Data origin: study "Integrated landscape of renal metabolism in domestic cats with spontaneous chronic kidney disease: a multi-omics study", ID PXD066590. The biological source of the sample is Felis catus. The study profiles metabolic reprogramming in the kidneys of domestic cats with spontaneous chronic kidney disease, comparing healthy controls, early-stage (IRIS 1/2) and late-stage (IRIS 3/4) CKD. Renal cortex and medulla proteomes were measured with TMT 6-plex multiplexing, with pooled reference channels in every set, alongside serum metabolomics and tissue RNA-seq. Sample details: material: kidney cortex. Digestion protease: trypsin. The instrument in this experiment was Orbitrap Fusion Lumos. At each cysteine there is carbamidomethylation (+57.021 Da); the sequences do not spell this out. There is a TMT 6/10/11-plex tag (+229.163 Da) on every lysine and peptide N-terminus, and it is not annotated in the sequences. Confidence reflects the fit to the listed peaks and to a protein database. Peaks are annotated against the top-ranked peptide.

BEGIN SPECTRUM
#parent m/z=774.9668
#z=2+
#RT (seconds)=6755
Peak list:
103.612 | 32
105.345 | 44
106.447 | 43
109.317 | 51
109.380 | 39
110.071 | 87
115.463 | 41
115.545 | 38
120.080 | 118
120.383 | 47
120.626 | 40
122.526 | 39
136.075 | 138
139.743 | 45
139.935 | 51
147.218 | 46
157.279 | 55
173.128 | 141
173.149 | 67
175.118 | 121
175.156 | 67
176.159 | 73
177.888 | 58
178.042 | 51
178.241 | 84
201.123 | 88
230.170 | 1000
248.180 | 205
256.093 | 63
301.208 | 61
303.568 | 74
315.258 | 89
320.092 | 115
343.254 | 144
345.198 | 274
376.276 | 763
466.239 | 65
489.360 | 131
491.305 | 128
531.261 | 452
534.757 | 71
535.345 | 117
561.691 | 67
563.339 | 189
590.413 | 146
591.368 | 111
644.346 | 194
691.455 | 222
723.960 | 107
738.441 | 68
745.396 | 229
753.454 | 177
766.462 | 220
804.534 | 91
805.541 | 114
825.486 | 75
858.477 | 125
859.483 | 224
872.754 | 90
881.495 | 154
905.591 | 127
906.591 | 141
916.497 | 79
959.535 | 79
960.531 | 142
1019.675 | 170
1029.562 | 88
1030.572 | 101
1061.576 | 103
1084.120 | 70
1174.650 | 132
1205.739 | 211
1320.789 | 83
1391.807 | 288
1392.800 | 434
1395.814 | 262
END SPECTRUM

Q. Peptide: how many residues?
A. It contains 10 residues.

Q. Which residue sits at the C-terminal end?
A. K (lysine).

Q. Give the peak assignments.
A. 376.276 = y(1), 489.360 = y(2), 590.413 = y(3), 691.455 = y(4), 804.534 = y(5), 905.591 = y(6), 345.198 = b(1), 531.261 = b(3), 644.346 = b(4), 745.396 = b(5), 858.477 = b(6), 230.170 = tag ion, 906.591 = y(6) iso1

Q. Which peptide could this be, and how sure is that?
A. DGELTLTTLK (99%)

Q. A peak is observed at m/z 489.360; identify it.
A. m/z 489.360 is due to y(2), that is, the last 2 residues (LK), charge 1+.

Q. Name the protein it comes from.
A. A-kinase anchor protein 2 C-terminal domain-containing protein (PALM2AKAP2, A0ABI7WIE6), residues 628 to 637.